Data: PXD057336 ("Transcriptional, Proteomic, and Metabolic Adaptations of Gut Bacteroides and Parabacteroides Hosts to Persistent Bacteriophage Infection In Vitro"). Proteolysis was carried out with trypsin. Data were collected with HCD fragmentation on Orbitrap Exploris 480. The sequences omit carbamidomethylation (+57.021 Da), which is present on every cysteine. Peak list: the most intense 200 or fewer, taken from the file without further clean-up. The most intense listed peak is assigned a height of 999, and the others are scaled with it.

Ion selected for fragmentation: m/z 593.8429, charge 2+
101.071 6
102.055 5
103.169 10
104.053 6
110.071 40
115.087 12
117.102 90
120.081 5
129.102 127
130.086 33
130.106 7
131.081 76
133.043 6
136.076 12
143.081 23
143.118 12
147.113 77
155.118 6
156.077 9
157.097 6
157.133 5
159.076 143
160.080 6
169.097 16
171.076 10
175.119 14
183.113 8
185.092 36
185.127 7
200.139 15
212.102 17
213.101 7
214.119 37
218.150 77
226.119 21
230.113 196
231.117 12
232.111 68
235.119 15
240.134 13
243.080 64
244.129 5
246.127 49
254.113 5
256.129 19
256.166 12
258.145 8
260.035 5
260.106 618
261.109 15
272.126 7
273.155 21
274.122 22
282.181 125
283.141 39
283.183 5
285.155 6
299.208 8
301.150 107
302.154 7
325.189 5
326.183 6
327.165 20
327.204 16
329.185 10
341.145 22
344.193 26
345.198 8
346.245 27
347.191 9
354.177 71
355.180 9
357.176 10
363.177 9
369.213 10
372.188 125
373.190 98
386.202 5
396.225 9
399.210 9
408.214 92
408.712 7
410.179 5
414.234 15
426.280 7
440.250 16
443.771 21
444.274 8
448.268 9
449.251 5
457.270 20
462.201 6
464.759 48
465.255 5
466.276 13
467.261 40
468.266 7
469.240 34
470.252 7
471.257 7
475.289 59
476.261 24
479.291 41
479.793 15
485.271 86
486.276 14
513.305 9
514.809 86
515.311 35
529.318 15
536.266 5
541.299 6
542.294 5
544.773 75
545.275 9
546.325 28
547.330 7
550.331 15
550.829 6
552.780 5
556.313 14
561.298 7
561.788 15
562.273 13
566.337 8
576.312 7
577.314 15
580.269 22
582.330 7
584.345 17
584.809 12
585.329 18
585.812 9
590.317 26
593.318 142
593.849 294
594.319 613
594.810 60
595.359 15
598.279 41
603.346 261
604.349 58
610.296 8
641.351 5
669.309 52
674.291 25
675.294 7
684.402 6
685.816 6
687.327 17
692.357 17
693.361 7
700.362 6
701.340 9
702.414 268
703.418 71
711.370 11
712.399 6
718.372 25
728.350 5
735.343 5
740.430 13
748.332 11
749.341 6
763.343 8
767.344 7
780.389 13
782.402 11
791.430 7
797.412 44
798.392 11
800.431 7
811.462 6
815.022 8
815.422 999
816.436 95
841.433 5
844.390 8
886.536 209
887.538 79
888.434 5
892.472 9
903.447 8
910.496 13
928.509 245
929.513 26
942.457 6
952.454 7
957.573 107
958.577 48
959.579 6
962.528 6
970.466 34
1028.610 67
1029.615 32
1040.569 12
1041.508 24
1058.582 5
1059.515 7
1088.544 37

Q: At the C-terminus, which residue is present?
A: Lysine (K).

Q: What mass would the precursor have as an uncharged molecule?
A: 1185.671 Da [(m/z − 1.00728) × 2].

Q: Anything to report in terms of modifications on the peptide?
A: None.

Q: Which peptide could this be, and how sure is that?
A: SAAAALVGAEKAK
ID confidence: near certain

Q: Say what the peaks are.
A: immonium E = 102.055, y1-18 = 129.102, y1-17 = 130.086, y1-18 iso1 = 130.106, a2 = 131.081, y1 = 147.113, b2 = 159.076, b2 iso1 = 160.080, y2-18 = 200.139, b3-18 = 212.102, int AAA = 214.119, y2 = 218.150, b3 = 230.113, b3 iso1 = 231.117, int AAL = 256.166, a4 = 273.155, b4-18 = 283.141, int AAAA = 285.155, b4 = 301.150, b4 iso1 = 302.154, int AAAL = 327.204, int AEK = 329.185, a5 = 344.193, a5 iso1 = 345.198, y3 = 346.245, b5-18 = 354.177, b5-18 iso1 = 355.180, int VGAE = 357.176, b5 = 372.188, int GAEK = 386.202, y9^2 = 443.771, y9^2 iso1 = 444.274, b6-18 = 467.261, b6-18 iso1 = 468.266, y4 = 475.289, b11-18^2 = 476.261, y10^2 = 479.291, y10^2 iso1 = 479.793, b6 = 485.271, b6 iso1 = 486.276, y11^2 = 514.809, y11^2 iso1 = 515.311, y5 = 546.325, y5 iso1 = 547.330, y12^2 = 550.331, y12^2 iso1 = 550.829, b7 = 584.345, prec-17^2 = 585.329, y6 = 603.346, y6 iso1 = 604.349, y7-18 = 684.402, y7 = 702.414, y7 iso1 = 703.418, b9 = 712.399, b10 = 841.433, y9 = 886.536, y9 iso1 = 887.538, y10 = 957.573, y10 iso1 = 958.577, y10 iso2 = 959.579, y11 = 1028.610, y11 iso1 = 1029.615, b12 = 1040.569

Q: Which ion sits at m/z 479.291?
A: It is y10^2 at m/z 479.291: the last 10 residues (AALVGAEKAK), charge 2+.

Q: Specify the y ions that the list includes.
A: y1, y2, y3, y4, y5, y6, y7, y9, y10, y11 and y12.